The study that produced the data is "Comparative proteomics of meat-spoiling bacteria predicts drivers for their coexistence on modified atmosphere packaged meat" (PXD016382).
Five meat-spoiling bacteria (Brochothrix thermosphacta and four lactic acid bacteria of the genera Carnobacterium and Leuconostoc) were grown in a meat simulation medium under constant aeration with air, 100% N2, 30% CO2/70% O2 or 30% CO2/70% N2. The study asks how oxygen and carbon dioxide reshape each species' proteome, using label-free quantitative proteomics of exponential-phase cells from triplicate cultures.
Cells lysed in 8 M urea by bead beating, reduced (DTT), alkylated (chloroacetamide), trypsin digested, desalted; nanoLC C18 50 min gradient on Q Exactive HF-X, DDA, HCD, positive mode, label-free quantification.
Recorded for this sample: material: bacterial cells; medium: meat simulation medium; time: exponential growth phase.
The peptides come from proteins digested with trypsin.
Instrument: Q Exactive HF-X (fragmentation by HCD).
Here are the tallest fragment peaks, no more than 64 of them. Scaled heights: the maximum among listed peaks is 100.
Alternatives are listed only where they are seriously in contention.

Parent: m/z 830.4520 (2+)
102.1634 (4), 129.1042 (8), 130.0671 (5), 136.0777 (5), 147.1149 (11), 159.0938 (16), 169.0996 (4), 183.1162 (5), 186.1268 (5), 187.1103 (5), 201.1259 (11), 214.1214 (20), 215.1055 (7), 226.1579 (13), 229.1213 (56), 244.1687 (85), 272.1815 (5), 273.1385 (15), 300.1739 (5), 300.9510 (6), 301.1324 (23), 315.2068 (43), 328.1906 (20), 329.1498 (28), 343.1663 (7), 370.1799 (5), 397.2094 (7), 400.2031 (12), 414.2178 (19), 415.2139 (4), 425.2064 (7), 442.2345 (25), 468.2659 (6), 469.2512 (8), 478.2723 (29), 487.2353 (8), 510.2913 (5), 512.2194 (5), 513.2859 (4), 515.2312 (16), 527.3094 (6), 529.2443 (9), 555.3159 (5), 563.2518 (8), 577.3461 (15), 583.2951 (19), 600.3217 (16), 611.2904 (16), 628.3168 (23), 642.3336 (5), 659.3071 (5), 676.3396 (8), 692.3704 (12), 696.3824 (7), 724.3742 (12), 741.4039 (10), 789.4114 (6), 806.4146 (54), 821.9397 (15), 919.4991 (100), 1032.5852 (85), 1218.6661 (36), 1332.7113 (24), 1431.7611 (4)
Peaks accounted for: 129.1042 = y1-H2O, 136.0777 = imm(Y), 147.1149 = y1, 159.0938 = imm(W), 169.0996 = int. AP, 186.1268 = int. VN-CO, 187.1103 = int. DV-CO, 201.1259 = a2, 214.1214 = int. VN, 215.1055 = int. DV, 226.1579 = y2-H2O, 229.1213 = b2, 244.1687 = y2, 272.1815 = int. WL-CO, 273.1385 = int. NW-CO, 300.1739 = int. WL, 301.1324 = int. NW, 315.2068 = y3, 328.1906 = b3, 329.1498 = int. DVN, 343.1663 = int. LND, 400.2031 = int. VNW, 414.2178 = int. NWL, 425.2064 = b4-NH3, 442.2345 = b4, 478.2723 = y4, 513.2859 = int. VNWL, 515.2312 = int. DVNW, 577.3461 = y5, 600.3217 = a5, 611.2904 = b5-NH3, 628.3168 = b5, 692.3704 = y6, 724.3742 = b6-NH3, 741.4039 = b6, 806.4146 = y7, 821.9397 = precursor-NH3^2, 919.4991 = y8, 1032.5852 = y9, 1218.6661 = y10, 1332.7113 = y11
What it could be:
1) IDVNWLLNDVYAPK, probability 99%
Formula: C78H118N18O22 | Mass error: +13.6 ppm | Explained intensity: 86% | Backbone bonds with an ion: 12 of 13 | Measured neutral mass: 1658.889 Da | Order taken from the database: I1-D2